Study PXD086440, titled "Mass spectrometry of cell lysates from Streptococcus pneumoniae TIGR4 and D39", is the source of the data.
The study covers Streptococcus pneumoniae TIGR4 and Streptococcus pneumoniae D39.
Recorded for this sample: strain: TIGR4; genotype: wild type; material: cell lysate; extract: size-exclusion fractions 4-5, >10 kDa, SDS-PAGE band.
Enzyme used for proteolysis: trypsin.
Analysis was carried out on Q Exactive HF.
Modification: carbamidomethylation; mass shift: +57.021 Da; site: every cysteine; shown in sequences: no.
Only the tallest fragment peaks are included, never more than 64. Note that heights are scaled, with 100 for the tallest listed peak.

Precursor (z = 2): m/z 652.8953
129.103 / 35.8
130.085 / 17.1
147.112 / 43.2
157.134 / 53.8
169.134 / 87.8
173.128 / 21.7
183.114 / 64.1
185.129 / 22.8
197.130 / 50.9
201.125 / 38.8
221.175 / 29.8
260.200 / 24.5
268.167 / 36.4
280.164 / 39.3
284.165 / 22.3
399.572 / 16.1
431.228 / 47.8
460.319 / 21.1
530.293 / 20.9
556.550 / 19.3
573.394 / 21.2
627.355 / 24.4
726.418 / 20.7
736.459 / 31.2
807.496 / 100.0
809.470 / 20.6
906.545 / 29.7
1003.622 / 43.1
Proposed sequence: ISTPVAYLTVIK
Est. probability: 0.99
Other possibilities: none
Modified residues: none
Calculated mass: 1303.7751 Da
Precursor mass error: +0.7 ppm
Matched intensity: 70%
Bond coverage: 8 of 11
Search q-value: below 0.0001
Source protein: Cd(2+)-exporting ATPase (SPD_1927, A0A0H2ZRH7)
Taxon: Streptococcus pneumoniae
Stretches of unproven order: I1-S2, P4-V5, T9-V10
Matched peaks: 147.112 = y1 | 260.200 = y2 | 460.319 = y4 | 573.394 = y5 | 736.459 = y6 | 807.496 = y7 | 1003.622 = y9 | 201.125 = b2 | 129.103 = y1-H2O | 130.085 = y1-NH3 | 183.114 = b2-H2O | 284.165 = b3-H2O | 173.128 = a2 | 169.134 = int(PV-CO) | 197.130 = int(PV) | 268.167 = int(PVA) | 431.228 = int(PVAY)